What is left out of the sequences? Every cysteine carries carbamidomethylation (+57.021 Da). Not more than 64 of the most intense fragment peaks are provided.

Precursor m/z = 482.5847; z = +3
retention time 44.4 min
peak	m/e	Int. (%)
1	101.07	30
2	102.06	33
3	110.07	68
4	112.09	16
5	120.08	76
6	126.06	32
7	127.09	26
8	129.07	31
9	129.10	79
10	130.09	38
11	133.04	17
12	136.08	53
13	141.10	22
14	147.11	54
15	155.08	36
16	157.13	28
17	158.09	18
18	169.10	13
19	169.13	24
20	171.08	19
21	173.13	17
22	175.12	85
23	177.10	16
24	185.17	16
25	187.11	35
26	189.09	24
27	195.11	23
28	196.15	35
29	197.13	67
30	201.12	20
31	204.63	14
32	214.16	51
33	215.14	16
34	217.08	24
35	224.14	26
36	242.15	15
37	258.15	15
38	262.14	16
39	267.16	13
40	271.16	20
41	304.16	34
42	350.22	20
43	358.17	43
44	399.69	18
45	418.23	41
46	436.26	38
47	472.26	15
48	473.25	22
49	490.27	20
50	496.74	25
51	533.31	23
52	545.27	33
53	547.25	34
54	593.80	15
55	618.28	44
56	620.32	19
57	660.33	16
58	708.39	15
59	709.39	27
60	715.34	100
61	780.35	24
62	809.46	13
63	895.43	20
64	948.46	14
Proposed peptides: {"QLPPPPTPANEER": 0.99}
PTMs: none
Formula: C63H100N18O21
Calculated mass: 1444.7310 Da
Precursor error: +0.8 ppm
Explained intensity: 37%
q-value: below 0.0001
Taxon: Homo sapiens
Measured neutral mass: 1444.732 Da
Labelled peaks: a1 = 101.07, E immonium = 102.06, R-NH3 immonium = 112.09, y1-NH3 = 158.09, y1 = 175.12, a2 = 214.16, b2-H2O = 224.14, b2 = 242.15, y2 = 304.16, y6 2+ = 358.17, y7-H2O 2+ = 399.69, b4 = 436.26, internal-PPPPT = 490.27, y9-H2O 2+ = 496.74, b5 = 533.31, y10-H2O 2+ = 545.27, y4 = 547.25, y11-H2O 2+ = 593.80, y5 = 618.28, y6 = 715.34, y8-H2O = 895.43

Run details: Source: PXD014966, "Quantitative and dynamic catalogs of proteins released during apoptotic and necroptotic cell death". The sample was prepared from Homo sapiens. Recorded for this sample: time: 7 h; method: label-free. The digesting enzyme was trypsin. Fragmentation technique: HCD.